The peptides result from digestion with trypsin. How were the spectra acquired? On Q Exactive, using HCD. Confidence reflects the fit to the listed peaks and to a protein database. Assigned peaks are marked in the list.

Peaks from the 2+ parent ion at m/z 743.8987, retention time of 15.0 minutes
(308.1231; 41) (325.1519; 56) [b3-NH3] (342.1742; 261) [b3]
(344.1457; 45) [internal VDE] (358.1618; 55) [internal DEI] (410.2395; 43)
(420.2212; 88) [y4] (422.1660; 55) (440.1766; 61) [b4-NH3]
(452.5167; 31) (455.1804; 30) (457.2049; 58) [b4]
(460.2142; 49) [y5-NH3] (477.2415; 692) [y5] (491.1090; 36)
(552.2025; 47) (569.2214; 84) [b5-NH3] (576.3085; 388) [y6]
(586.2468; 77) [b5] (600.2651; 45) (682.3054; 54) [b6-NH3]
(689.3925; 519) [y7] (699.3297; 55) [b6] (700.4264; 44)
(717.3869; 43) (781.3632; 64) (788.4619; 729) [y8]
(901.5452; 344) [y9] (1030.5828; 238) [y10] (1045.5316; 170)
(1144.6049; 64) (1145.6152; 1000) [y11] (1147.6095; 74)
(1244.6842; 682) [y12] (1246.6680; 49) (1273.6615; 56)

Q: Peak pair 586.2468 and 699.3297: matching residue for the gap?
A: Here the gap is 113.0829, a match for leucine or isoleucine (L/I) with its residue mass of 113.0841.

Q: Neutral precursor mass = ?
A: The m/z less the proton mass (1.00728), all multiplied by 2, is 1485.783 Da.

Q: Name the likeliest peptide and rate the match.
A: NQVDEIVLVGGSTR (near certain, 99%)

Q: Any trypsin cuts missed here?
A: Zero.

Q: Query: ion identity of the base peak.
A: At m/z 1145.6152: y11, corresponding to the last 11 residues (DEIVLVGGSTR), charge 1+.

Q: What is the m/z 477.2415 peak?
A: The peak at m/z 477.2415 is assigned to y5, which represents the last 5 residues (GGSTR), charge 1+.

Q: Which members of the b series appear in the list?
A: b3, b4, b5 and b6.